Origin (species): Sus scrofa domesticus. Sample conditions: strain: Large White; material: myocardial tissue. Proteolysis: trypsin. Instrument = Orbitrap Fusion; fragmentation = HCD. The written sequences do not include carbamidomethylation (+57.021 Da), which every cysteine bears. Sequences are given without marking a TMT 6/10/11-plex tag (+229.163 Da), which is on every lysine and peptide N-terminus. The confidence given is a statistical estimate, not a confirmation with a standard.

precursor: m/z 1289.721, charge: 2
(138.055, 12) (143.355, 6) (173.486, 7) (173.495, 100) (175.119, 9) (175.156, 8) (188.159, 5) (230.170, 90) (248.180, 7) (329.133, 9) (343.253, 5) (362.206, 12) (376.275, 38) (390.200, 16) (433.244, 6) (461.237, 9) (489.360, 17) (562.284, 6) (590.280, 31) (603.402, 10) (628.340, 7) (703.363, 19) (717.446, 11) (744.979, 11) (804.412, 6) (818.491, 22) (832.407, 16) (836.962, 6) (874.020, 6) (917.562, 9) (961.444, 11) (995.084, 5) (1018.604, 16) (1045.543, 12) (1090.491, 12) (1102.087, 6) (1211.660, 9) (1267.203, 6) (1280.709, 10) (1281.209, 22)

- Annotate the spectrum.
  {"376.275": "y1+", "489.360": "y2+", "603.402": "y3+", "717.446": "y4+", "818.491": "y5+", "917.562": "y6+", "1018.604": "y7+", "744.979": "y9++", "874.020": "y11++", "995.084": "y13++", "390.200": "b1+", "461.237": "b2+", "590.280": "b3+", "703.363": "b4+", "832.407": "b5+", "961.444": "b6+", "1090.491": "b7+", "1045.543": "b14++", "1102.087": "b15++", "362.206": "a1+", "433.244": "a2+", "562.284": "a3+", "804.412": "a5+", "1280.709": "parent-H2O++", "1281.209": "parent-NH3++", "230.170": "tag ion"}

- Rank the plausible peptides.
  CAELEEELKTVTNNLK, 99%

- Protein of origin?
  Tropomyosin alpha-1 chain (TPM1, P42639), residues 190 to 205; number of other genes with the same peptide: 5.

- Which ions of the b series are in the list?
  b1, b2, b3, b4, b5, b6, b7, b14 and b15.

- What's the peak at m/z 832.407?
  What appears at m/z 832.407 is b5+, namely the first 5 residues (CAELE), charge 1+.

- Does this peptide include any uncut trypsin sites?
  n = 1; after K9.